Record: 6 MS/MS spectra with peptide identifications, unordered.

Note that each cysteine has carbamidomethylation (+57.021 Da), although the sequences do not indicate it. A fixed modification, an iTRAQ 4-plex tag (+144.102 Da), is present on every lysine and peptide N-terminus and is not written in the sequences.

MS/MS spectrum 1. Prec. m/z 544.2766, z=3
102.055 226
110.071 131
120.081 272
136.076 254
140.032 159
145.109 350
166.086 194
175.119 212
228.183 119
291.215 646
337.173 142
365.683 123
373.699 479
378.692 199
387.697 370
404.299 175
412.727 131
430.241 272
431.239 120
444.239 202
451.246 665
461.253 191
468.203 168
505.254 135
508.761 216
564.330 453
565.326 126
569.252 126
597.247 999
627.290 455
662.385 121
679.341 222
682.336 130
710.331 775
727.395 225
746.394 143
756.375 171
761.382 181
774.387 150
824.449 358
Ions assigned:
immonium E 102.055
immonium Y 136.076
tag ion 145.109
y1 291.215
y5 2+ 412.727
y2 451.246
y6 2+ 461.253
b2 468.203
y3 564.330
a3 569.252
b3 597.247
a4 682.336
b4 710.331
y4 727.395
y5 824.449
Candidate peptides:
1. YCELPPYLCK - secure
Monoisotopic mass: 1629.8139 Da | Mass error: -3.6 ppm | Matched intensity: 53% | Order taken from the database: Y1-C2

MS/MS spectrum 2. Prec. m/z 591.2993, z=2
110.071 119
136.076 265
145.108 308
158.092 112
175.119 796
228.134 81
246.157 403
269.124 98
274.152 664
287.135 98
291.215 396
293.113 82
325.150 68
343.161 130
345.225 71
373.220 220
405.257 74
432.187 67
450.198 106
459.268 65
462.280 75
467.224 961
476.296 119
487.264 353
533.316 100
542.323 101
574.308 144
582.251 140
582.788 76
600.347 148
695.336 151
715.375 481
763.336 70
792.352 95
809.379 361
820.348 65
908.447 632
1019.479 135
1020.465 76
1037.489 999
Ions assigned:
immonium Y 136.076
tag ion 145.108
y1-NH3 158.092
y1 175.119
internal NL 228.134
a1 246.157
b1 274.152
y2-NH3 287.135
internal YE 293.113
internal NLD 343.161
a2 345.225
b2 373.220
y3-NH3 450.198
a3 459.268
y3 467.224
b3 487.264
y4 582.251
p-NH3 2+ 582.788
b4 600.347
y5 695.336
b5 715.375
y6-NH3 792.352
y6 809.379
y7 908.447
Candidate peptides:
1. EVNLDYER - secure
Monoisotopic mass: 1180.5846 Da | Mass error: -0.5 ppm | Matched intensity: 72% | Order taken from the database: Y6-E7

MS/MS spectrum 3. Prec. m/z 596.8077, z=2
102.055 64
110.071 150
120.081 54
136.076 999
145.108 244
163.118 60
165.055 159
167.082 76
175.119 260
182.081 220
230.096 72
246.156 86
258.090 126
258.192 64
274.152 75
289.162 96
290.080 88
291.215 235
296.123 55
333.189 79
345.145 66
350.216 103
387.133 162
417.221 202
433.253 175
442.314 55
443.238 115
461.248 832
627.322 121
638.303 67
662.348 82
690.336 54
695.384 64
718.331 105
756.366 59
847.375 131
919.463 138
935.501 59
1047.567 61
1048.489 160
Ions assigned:
immonium E 102.055
tag ion 145.108
y1 175.119
a1 246.156
b1 274.152
y6 662.348
y8 919.463
Candidate peptides:
1. EAWVEATSR - probable
Monoisotopic mass: 1191.6006 Da | Mass error: +0.2 ppm | Matched intensity: 16% | Order taken from the database: A2-W3, V4-S8

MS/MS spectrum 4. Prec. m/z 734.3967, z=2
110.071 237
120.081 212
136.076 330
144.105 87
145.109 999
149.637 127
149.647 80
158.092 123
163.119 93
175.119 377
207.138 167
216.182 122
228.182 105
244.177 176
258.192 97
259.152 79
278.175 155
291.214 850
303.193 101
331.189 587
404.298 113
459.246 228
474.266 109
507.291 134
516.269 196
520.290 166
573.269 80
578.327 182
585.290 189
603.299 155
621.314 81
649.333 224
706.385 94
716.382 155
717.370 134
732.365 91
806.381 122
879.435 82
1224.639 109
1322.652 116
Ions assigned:
immonium F 120.081
tag ion 145.109
a1 216.182
b1 244.177
y1 291.214
y3 507.291
b3 520.290
y4 578.327
b4 649.333
y5 706.385
Candidate peptides:
1. VFEELQATDK - secure
Monoisotopic mass: 1466.7860 Da | Mass error: -4.9 ppm | Matched intensity: 40% | Order taken from the database: F2-E3, T8-D9

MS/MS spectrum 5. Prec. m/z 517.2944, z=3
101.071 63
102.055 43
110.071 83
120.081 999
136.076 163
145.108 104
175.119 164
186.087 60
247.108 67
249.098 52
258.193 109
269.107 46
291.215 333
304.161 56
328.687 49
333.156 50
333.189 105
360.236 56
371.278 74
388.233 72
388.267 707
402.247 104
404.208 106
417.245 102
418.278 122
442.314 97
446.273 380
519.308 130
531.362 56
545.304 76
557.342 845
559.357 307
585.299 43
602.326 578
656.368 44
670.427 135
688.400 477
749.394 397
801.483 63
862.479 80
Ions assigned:
immonium Q 101.071
immonium E 102.055
immonium F 120.081
tag ion 145.108
y1 175.119
internal GQ 186.087
y2 304.161
internal FGQ 333.156
b2 333.189
y3 417.245
a3 418.278
b3 446.273
a4 531.362
y4 545.304
b4 559.357
y5-NH3 585.299
y5 602.326
b5 688.400
y6 749.394
b6 801.483
y7 862.479
Candidate peptides:
1. STLLELFGQIER - secure
Monoisotopic mass: 1548.8633 Da | Mass error: -1.3 ppm | Matched intensity: 57% | Order taken from the database: S1-T2

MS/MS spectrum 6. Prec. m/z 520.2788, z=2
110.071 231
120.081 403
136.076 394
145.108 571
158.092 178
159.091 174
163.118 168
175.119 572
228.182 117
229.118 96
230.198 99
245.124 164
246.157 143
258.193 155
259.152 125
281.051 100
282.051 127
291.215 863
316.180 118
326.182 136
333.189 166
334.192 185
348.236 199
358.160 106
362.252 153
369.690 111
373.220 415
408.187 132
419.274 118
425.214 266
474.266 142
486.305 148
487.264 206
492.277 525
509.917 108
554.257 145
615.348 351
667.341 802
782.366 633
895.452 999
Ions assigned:
immonium Y 136.076
tag ion 145.108
y1-NH3 158.092
y1 175.119
internal DL 229.118
a1 230.198
y2-NH3 245.124
b1 258.193
internal DLE 358.160
b2 373.220
y3-NH3 408.187
y3 425.214
b3 486.305
y4 554.257
b4 615.348
y5 667.341
y6 782.366
Candidate peptides:
1. LDLEYSR - secure
Monoisotopic mass: 1038.5468 Da | Mass error: -3.6 ppm | Matched intensity: 48% | Order taken from the database: Y5-S6

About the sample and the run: Taxon: Mus musculus. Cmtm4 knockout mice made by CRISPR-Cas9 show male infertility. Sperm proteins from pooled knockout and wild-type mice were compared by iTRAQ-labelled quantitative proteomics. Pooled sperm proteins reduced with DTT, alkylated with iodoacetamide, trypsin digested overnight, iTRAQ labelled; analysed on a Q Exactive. Experimental condition: material: sperm; itraq mix: Cmtm4 knockout and wild type. The digesting enzyme was trypsin. Spectrometer: Q Exactive.